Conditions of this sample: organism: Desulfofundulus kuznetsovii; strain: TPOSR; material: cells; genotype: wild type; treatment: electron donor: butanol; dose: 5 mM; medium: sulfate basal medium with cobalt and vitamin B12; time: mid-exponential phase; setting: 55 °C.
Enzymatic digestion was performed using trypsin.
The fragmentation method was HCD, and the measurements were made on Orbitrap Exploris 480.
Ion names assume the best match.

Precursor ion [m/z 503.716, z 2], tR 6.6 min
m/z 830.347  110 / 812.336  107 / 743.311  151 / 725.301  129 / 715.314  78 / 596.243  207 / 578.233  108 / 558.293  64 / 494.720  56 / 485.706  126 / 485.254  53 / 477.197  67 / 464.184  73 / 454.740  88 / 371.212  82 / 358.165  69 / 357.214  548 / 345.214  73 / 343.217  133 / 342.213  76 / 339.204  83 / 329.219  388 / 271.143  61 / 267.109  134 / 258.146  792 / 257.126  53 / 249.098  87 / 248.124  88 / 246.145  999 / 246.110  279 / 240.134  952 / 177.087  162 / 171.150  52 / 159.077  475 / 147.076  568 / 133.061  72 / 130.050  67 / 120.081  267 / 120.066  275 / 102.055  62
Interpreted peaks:
| m/z | ion |
|---|---|
| 102.06 | a1+ |
| 120.07 | y1+ |
| 120.08 | Imm-F |
| 159.08 | y2-H2O+ |
| 177.09 | y2+ |
| 246.11 | y3-H2O+ |
| 249.10 | b2-H2O+ |
| 267.11 | b2+ |
| 578.23 | b5-H2O+ |
| 596.24 | b5+ |
| 715.31 | a6+ |
| 725.30 | b6-H2O+ |
| 743.31 | b6+ |
| 812.34 | b7-H2O+ |
| 830.35 | b7+ |
Proposed sequence: EHSQNFSGT 0.99
Elemental formula: C41H59N13O17
Theoretical neutral mass: 1005.4152 Da
Matched intensity: 32%
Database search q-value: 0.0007
Observed mass: 1005.417 Da
Order not fixed by the main ion series: E1-H2, S3-N5